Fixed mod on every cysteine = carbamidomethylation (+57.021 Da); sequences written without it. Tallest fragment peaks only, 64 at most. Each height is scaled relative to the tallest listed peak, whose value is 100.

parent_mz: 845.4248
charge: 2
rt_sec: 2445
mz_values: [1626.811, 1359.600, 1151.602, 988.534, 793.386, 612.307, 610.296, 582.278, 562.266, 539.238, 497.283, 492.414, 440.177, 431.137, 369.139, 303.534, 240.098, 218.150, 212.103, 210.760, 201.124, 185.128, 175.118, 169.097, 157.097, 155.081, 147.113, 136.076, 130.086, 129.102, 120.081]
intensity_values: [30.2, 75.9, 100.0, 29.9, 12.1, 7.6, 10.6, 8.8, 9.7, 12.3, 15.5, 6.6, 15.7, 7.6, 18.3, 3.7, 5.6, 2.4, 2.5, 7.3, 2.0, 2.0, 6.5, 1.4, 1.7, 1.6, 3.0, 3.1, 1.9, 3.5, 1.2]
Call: [Gln->pyro-Glu]-QQEAVYEATRAELAK
Estimated confidence: 99%
Mods: cyclisation to pyroglutamate on the N-terminus | Monoisotopic mass: 1688.8370 Da | Error: -1.1 ppm | Matched intensity: 68% | Bond coverage: 8 of 14 | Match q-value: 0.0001 | From protein: Suppressor of forked domain-containing protein (CHLRE_16g670300v5, A0A2K3CUA0) | Protein positions: 334-348 | Species: Chlamydomonas reinhardtii
Fragment assignments: {"y1-H2O": 129.102, "y1-NH3": 130.086, "immonium Y": 136.076, "y1": 147.113, "int LA": 185.128, "y2-NH3": 201.124, "a2": 212.103, "y2": 218.150, "b2": 240.098, "b3": 369.139, "b4": 440.177, "b5": 539.238, "y9": 988.534, "y10": 1151.602, "b12": 1359.600}

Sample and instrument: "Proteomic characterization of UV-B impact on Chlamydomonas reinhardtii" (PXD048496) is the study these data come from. The sample originates from Chlamydomonas reinhardtii. Experimental condition: material: cells, membrane-enriched pellet; treatment: control (UV-B blocked); time: 16 h; medium: High Salt Medium. Proteins were subjected to digestion with trypsin. Data acquired on Q Exactive HF.